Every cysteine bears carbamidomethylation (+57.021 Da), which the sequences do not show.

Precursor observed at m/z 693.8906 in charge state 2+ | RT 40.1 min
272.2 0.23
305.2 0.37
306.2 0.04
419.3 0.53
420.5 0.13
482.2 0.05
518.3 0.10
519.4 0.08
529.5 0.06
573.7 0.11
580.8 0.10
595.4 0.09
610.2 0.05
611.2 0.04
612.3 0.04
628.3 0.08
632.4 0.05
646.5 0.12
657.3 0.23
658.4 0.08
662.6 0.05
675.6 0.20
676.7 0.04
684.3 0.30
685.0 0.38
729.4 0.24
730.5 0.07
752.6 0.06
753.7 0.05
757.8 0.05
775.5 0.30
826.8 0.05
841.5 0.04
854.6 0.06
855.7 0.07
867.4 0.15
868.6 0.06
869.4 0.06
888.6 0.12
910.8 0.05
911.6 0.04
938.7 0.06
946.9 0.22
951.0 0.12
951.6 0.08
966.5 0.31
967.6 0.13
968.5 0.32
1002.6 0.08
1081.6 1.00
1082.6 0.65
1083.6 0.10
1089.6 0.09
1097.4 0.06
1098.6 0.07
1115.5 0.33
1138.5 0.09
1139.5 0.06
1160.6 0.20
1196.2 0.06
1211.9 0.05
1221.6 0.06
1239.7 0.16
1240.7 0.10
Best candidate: LLASNLEQVFPR, very high
PTMs: none; Molecular formula: C63H103N17O18; Calculated monoisotopic mass: 1385.7667 Da; Precursor mass error: -0.0 ppm; Bonds covered: 9 of 11; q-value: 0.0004; Protein: Stage 0 sporulation protein A homolog (yycF_1, A0A1F2PLZ5); Observed mass: 1385.767 Da; Order taken from the database: P11-R12
What each peak is: 272.2 [y2]; 419.3 [y3]; 420.5 [y3 M+1]; 482.2 [b5-NH3]; 518.3 [y4]; 580.8 [y10^2+]; 595.4 [b6-NH3]; 646.5 [y5]; 685.0 [precursor-H2O^2+]; 775.5 [y6]; 841.5 [a8]; 888.6 [y7]; 951.6 [b9-NH3]; 968.5 [b9]; 1002.6 [y8]; 1089.6 [y9]; 1098.6 [b10-NH3]; 1160.6 [y10]

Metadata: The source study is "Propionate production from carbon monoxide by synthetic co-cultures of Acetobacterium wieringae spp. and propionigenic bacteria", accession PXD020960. The study covers Acetobacterium wieringae and Anaerotignum neopropionicum DSM 3847. Sample details: strain: Acetobacterium wieringae strain JM + Anaerotignum neopropionicum DSM 3847; material: cell pellet; treatment: carbon monoxide with 20 mM acetate; medium: basal medium with 1 mM formate, 0.1 g/L yeast extract, 20 mM acetate, CO/N2/CO2 (50:30:20) headspace; time: day 15; extract: SDS lysate, in-gel trypsin digest; fraction: gel slice 3. Peptides were generated by digestion with trypsin. Measured on LTQ Orbitrap (CID). Fragment tolerance: 0.5 m/z.